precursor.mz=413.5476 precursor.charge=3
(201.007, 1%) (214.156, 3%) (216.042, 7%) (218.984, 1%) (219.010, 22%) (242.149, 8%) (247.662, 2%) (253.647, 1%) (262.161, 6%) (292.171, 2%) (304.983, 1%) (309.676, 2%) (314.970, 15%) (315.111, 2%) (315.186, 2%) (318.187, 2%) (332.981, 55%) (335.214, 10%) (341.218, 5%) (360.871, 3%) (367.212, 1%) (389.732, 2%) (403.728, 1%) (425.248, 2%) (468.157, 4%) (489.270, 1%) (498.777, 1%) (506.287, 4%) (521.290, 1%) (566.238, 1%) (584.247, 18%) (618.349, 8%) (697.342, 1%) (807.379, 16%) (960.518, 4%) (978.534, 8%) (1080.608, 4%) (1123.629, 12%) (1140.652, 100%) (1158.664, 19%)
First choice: R(+6.02)ES(+79.97)R(+6.02)PWPGR(+6.02)
Reliability: high, 90%
Precursor mass error: -0.5 ppm
Share of listed intensity explained: 13%
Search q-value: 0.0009
Stretches of unproven order: R1-E2, S3-R4, P7-R9
Annotation:
335.214 → y3
618.349 → y5
978.534 → y8-98
262.161 → b4-98^2
960.518 → b8-98
292.171 → b2
318.187 → y3-17
425.248 → y7-98^2
309.676 → y5^2
521.290 → y4
403.728 → b6-98^2

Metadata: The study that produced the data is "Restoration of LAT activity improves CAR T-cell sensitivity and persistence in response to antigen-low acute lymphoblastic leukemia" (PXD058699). Sample species: Homo sapiens. The proteins had been digested by trypsin. Instrument used: Q Exactive HF-X. Multiply charged fragments may be listed at their singly charged m/z, since the data were charge-deconvoluted.